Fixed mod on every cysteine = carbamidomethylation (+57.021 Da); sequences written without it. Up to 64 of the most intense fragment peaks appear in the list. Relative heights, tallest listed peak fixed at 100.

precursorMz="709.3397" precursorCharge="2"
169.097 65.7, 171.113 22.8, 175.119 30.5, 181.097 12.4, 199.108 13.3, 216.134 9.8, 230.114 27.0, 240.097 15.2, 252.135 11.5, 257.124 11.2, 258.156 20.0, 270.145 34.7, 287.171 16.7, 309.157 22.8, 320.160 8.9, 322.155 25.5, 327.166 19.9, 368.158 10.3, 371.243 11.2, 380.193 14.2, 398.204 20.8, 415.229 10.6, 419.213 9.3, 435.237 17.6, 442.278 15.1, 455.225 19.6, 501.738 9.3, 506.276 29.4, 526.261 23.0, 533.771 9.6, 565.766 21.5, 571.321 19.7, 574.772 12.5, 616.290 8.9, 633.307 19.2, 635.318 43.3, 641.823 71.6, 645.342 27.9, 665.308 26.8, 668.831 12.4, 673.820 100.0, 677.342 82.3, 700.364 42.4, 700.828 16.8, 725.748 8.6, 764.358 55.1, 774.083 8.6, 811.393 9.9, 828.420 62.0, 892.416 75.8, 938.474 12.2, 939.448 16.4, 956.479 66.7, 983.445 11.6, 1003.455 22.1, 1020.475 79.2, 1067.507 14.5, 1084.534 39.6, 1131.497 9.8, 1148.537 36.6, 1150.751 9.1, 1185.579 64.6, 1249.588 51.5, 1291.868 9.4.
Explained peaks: 169.097 b2; 171.113 int PT-CO; 175.119 y1; 181.097 int PT-H2O; 199.108 int PT; 230.114 int TQ; 252.135 b3-H2O; 257.124 int QQ; 258.156 y2-CH4SO; 270.145 b3; 309.157 int PTQ-H2O; 322.155 y2; 327.166 int PTQ; 371.243 y3-CH4SO; 380.193 b4-H2O; 398.204 b4; 435.237 y3; 442.278 y4-CH4SO; 455.225 int PTQQ; 501.738 y8-H2O 2+; 506.276 y4; 526.261 b5; 565.766 y9-H2O 2+; 571.321 y5-CH4SO; 574.772 y9 2+; 616.290 y10-H2O 2+; 635.318 y5; 641.823 y11-CH4SO 2+; 665.308 y11-NH3 2+; 673.820 y11 2+; 677.342 prec-CH4SO 2+; 700.364 y6-CH4SO; 700.828 prec-NH3 2+; 764.358 y6; 828.420 y7-CH4SO; 892.416 y7; 956.479 y8-CH4SO; 983.445 b9; 1003.455 y8-NH3; 1020.475 y8; 1084.534 y9-CH4SO; 1148.537 y9; 1185.579 y10-CH4SO; 1249.588 y10
First choice: APTQQQEEAIM[+15.9949]R
Estimated confidence: 99%
PTMs: oxidation on M11
Elemental formula: C57H96N18O22S
Calculated monoisotopic mass: 1416.6667 Da
Precursor error: -1.3 ppm
Explained intensity: 86%
Cleavages seen: 11 of 11
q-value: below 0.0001
Residues whose order the peaks leave open: none

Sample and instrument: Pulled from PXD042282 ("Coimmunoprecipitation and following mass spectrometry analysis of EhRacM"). The sample was taken from Entamoeba histolytica HM-1:IMSS. Recorded for this sample: strain: HM-1:IMSS; material: trophozoites; genotype: HA-EhRacM overexpression; treatment: DSP crosslinking; medium: BIS medium; extract: anti-HA co-immunoprecipitation eluate. enzyme=trypsin. The instrument in this experiment was Orbitrap Fusion Lumos.